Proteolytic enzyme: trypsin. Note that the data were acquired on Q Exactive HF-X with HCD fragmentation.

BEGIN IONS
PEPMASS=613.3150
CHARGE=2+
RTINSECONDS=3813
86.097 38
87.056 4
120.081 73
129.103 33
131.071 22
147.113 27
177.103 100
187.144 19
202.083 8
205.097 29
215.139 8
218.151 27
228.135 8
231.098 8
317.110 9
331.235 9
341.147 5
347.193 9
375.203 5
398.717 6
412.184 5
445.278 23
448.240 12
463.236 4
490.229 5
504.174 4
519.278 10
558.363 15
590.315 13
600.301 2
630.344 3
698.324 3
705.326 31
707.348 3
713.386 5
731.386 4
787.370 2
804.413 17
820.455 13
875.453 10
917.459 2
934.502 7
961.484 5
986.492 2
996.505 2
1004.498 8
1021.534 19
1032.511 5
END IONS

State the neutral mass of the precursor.
The value is 1224.615 Da, the product of (m/z − 1.00728) and 2.

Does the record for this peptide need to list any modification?
No, none.

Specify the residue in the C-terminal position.
Lysine (K)

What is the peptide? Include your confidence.
GFSNDFINIAK
Confidence in the match: 99%

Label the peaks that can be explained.
immonium L/I (86.097), immonium N (87.056), immonium F (120.081), y1-H2O (129.103), y1 (147.113), a2 (177.103), internal-SN (202.083), b2 (205.097), y2 (218.151), internal-IN (228.135), internal-SND (317.110), y3 (331.235), internal-FIN (375.203), y4 (445.278), internal-NDFI (490.229), b5-NH3 (504.174), y5 (558.363), y7 (820.455), y8 (934.502), y9-NH3 (1004.498), y9 (1021.534)
Apparently also in the isolation window: TLKGETTTEAVDAATAEK, 3+, precursor 612.65. Ions: b2 (215.139), y3 (347.193), y4 (448.240), y5 (519.278), y6 (590.315), b6 (630.344), y8 (804.413), y9 (875.453), b9 (961.484)